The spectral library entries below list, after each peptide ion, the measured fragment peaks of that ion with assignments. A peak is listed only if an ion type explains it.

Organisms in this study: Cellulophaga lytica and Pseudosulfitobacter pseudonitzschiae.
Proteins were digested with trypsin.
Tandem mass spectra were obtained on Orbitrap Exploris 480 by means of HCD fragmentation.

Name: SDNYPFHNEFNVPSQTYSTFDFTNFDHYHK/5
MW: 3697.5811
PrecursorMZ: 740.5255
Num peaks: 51
101.071 24 imm(Q)
120.081 53 imm(F)
129.102 22 y1-H2O
136.076 100 imm(Y)
147.113 15 y1
175.072 23 a2
185.092 15 int(PS)
203.067 39 b2
262.118 11 int(FN)
284.172 18 y2
295.141 21 int(PSQ-H2O)
313.151 28 int(PSQ)
317.109 31 b3
414.198 20 int(PSQT)
447.235 11 y3
452.177 27 a4
480.170 15 b4
531.240 12 y8^2
584.298 27 y4
604.773 16 y9^2
625.274 11 int(PFHNE)
626.264 11 b10^2
662.298 21 y10^2
674.763 19 b11-NH3^2
683.279 40 b11^2
699.312 17 y5
724.303 15 b6
732.814 37 b12^2
735.826 38 y11^2
745.667 24 y18^3
777.341 11 y12-H2O^2
786.348 35 y12^2
821.366 15 y13-NH3^2
829.870 81 y13^2
846.396 15 y6
911.386 37 y14^2
960.431 28 y7
961.921 37 y15^2
962.420 56 y15^2 13C
1017.443 12 y16-NH3^2
1061.479 42 y8
1069.466 13 y17^2
1104.435 13 b9
1108.994 36 y18-H2O^2
1118.013 22 y18^2
1208.557 22 y9
1251.530 11 b10
1323.584 13 y10
1365.557 24 b11
1464.621 33 b12
1470.659 11 y11
Estimated confidence: 99%